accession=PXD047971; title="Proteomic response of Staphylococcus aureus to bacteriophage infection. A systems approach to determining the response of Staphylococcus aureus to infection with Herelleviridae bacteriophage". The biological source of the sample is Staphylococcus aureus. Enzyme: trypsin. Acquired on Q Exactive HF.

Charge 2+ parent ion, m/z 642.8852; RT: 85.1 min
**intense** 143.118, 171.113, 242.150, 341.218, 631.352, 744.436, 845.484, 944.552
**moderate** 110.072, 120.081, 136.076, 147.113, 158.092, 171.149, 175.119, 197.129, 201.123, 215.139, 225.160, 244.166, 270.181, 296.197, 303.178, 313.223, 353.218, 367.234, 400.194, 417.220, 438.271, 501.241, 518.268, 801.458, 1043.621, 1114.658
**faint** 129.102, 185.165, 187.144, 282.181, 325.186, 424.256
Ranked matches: {"AVAVVTLITNGAR": "99%"}
Error: -0.2 ppm
Matched intensity: 86%
Bond coverage: 10 of 12
Neutral mass: 1283.756 Da
Order not fixed by the main ion series: A1-V2, G11-A12
Ions assigned: 171.113 = b(2), 242.150 = b(3), 143.118 = a(2), 845.484 = y(8), 944.552 = y(9), 631.352 = y(6), 744.436 = y(7), 341.218 = b(4), 518.268 = y(5), 313.223 = a(4), 175.119 = y(1), 270.181 = VAV internal, 1043.621 = y(10), 197.129 = TL-H2O internal, 1114.658 = y(11), 417.220 = y(4), 400.194 = y(4)-NH3, 215.139 = TL internal, 201.123 = VT internal, 501.241 = y(5)-NH3, 303.178 = y(3), 158.092 = y(1)-NH3, 187.144 = TL-CO internal